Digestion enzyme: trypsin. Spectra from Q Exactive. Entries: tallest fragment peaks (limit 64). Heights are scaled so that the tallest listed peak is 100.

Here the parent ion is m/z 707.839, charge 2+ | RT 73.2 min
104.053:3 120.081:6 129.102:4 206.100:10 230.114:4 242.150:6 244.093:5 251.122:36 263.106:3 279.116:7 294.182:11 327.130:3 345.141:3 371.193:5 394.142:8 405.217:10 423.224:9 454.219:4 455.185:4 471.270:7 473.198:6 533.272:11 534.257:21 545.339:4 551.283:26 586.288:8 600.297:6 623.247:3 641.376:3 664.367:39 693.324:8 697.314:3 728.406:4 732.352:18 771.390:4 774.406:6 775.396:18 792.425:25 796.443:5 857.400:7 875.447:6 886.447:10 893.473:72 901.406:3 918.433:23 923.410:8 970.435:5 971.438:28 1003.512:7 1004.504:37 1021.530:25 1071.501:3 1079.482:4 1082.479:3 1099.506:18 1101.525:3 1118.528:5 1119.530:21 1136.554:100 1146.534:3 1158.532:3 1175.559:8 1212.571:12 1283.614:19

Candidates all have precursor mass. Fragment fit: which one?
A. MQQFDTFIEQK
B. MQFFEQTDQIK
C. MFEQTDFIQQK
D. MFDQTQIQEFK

(D)
The counts of b and y ions that match are 2 for A, 1 for B, 3 for C and 11 for D.

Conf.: confident
Assigned peaks: 104.053 is Imm-M, 120.081 is Imm-F, 129.102 is y1-H2O+, 230.114 is int(QT), 242.150 is int(QI), 244.093 is int(DQ), 251.122 is a2+, 279.116 is b2+, 294.182 is y2+, 327.130 is int(DQT-H2O), 345.141 is int(DQT), 371.193 is int(IQE), 394.142 is b3+, 405.217 is y3-H2O+, 423.224 is y3+, 473.198 is int(DQTQ), 533.272 is y4-H2O+, 534.257 is y4-NH3+, 551.283 is y4+, 623.247 is b5+, 664.367 is y5+, 775.396 is y6-NH3+, 792.425 is y6+, 893.473 is y7+, 1003.512 is y8-H2O+, 1004.504 is y8-NH3+, 1021.530 is y8+, 1119.530 is y9-NH3+, 1136.554 is y9+